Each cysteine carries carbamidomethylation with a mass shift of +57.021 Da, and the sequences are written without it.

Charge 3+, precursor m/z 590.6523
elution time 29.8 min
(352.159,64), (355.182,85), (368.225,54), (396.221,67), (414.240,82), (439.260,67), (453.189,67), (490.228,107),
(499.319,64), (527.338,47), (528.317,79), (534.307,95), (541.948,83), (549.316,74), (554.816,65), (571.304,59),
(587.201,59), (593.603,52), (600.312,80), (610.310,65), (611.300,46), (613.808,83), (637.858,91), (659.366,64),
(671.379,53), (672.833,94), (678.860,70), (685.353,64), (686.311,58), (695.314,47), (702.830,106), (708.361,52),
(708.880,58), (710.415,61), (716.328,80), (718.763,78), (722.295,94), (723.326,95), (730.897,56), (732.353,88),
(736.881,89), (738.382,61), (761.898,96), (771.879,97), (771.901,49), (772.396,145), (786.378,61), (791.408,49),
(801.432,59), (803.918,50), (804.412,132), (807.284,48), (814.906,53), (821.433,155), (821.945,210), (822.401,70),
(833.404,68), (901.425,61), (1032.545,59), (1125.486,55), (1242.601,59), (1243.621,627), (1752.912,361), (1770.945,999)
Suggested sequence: KVADLPGGPLNHHWTK
Certainty: fair
Could also be: KVADLPGGPINHHWTK, speculative
I/L variants: identical fragment masses.
Fragment matches under the best match:
b4-H2O+	396.221
b4+	414.240
y4+	571.304
y11-NH3++	613.808
y12++	678.860
y5+	708.361
b14++	761.898
y14++	771.901
b15-NH3++	803.918
y15++	821.433
y6+	822.401
y8+	1032.545
y11+	1243.621

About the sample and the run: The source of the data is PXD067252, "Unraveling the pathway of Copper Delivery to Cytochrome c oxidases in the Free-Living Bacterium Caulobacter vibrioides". Taxon: Caulobacter vibrioides NA1000. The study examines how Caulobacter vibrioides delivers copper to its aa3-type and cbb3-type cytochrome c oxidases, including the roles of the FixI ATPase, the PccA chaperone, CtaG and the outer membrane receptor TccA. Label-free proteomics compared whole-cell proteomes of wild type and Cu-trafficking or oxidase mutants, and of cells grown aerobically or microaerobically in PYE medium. Washed cell pellets lysed by pressure disruption with 0.01% SDS; FASP with DTT/iodoacetamide and overnight trypsin digestion; nanoElute C18 25 cm nano-LC coupled to timsTOF Pro, DDA-PASEF, Mascot search. Sample details: strain: NA1000; material: whole cells. The sample was digested using trypsin. Analysis was carried out on timsTOF Pro.